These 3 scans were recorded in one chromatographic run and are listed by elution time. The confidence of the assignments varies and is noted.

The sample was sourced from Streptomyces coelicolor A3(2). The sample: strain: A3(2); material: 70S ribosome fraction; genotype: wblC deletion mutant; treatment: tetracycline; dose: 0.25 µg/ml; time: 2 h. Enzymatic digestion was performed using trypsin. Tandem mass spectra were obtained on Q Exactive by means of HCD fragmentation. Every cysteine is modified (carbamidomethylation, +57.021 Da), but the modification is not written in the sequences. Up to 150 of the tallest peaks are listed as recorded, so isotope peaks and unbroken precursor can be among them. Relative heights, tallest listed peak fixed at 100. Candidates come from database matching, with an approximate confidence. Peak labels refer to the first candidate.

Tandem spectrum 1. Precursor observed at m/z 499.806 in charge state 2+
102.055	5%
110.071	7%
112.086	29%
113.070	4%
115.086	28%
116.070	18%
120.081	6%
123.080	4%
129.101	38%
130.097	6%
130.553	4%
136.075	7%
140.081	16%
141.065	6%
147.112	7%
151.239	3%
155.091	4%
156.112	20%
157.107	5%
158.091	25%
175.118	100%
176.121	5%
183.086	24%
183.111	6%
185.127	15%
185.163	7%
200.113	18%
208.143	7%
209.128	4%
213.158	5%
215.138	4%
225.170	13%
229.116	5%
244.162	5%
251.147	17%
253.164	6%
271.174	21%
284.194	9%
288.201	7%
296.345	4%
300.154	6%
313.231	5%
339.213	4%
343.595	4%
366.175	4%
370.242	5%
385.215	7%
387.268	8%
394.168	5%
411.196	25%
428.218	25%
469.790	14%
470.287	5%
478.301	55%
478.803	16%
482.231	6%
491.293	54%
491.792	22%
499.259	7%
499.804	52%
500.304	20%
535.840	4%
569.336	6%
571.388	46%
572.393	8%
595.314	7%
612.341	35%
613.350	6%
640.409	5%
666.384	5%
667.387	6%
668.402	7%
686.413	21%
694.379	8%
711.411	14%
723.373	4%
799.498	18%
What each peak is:
m/z 175.118: y(1) +R
m/z 288.201: y(2) +L
m/z 387.268: y(3) +V
m/z 571.388: y(5) +AL
m/z 686.413: y(6) +D
m/z 799.498: y(7) +L
m/z 200.113: b(1) +[Carbamyl]-R
m/z 428.218: b(3) +LD
m/z 612.341: b(5) +AL
m/z 711.411: b(6) +V
m/z 157.107: y(1)-H2O
m/z 158.091: y(1)-NH3
m/z 271.174: y(2)-NH3
m/z 370.242: y(3)-NH3
m/z 668.402: y(6)-H2O
m/z 411.196: b(3)-NH3
m/z 482.231: b(4)-NH3
m/z 595.314: b(5)-NH3
m/z 694.379: b(6)-NH3
m/z 491.293: precursor-NH3++
m/z 499.804: precursor++
m/z 185.127: internal-AL
m/z 185.163: internal-LV-CO
m/z 213.158: internal-LV
m/z 229.116: internal-LD
m/z 284.194: internal-ALV
m/z 300.154: internal-LDA
m/z 112.086: Imm-R-NH3
m/z 176.121: y(1) M+1
m/z 491.792: precursor-NH3++ M+1
m/z 500.304: precursor++ M+1
m/z 572.393: y(5) M+1
Possible identities:
1) [Carbamyl]-RLDALVLR: strong

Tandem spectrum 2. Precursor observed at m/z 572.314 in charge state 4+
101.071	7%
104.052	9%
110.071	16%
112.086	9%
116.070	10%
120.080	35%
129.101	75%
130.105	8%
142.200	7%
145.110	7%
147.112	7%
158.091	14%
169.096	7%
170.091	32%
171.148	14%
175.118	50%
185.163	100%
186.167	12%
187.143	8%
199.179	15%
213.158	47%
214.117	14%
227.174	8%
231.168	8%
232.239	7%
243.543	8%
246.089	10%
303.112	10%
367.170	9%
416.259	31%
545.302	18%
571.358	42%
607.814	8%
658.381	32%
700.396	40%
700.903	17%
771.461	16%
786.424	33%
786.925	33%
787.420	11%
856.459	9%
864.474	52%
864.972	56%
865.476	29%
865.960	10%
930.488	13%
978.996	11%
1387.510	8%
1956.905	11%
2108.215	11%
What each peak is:
m/z 175.118: y(1) +R
m/z 416.259: y(4) +GAI
m/z 545.302: y(5) +E
m/z 658.381: y(6) +I
m/z 771.461: y(7) +L
m/z 700.396: y(13)++
m/z 786.424: y(15)++ +GD
m/z 864.474: y(17)++ +GV
m/z 213.158: b(2) +IV
m/z 158.091: y(1)-NH3
m/z 185.163: a(2)
m/z 199.179: internal-LI-CO
m/z 214.117: internal-VN
m/z 227.174: internal-LI
m/z 246.089: internal-NM
m/z 303.112: internal-NMG
m/z 104.052: Imm-M
m/z 112.086: Imm-R-NH3
m/z 186.167: a(2) M+1
m/z 700.903: y(13)++ M+1
m/z 786.925: y(15)++ M+1
m/z 787.420: y(15)++ M+2
m/z 864.972: y(17)++ M+1
m/z 865.476: y(17)++ M+2
Possible identities:
1) IVVNMGVGDAARDSKLIEGAIR picked at isotope +2: strong

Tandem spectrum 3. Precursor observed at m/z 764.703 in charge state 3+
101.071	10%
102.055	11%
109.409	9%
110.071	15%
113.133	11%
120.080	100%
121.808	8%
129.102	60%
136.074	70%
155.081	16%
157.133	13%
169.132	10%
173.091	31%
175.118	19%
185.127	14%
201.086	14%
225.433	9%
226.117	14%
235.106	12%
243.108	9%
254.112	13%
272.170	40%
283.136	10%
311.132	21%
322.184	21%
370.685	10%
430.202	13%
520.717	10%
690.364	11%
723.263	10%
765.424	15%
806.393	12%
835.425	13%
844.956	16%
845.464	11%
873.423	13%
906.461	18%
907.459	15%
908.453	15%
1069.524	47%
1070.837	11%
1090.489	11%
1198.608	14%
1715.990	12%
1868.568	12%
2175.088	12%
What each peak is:
m/z 175.118: y(1) +R
m/z 322.184: y(2) +F
m/z 226.117: y(3)++ +E
m/z 835.425: y(7)
m/z 906.461: y(8) +A
m/z 1069.524: y(9) +Y
m/z 873.423: y(15)++
m/z 201.086: b(2) +EA
m/z 254.112: b(3)-H2O
m/z 311.132: b(4)-H2O
m/z 102.055: a(1)
m/z 173.091: a(2)
m/z 157.133: internal-AL-CO
m/z 185.127: internal-AL
m/z 235.106: internal-AY
m/z 101.071: Imm-Q
m/z 120.080: Imm-F
m/z 136.074: Imm-Y
m/z 907.459: y(8) M+1
Possible identities:
1) EAAGFAAYAN[Deamidated]QKYAEALAEFR: weak
2) EAAGFAAYANQKYAEALAEFR picked at isotope +1: very weak
3) EAAGFAAYANQ[Deamidated]KYAEALAEFR: very weak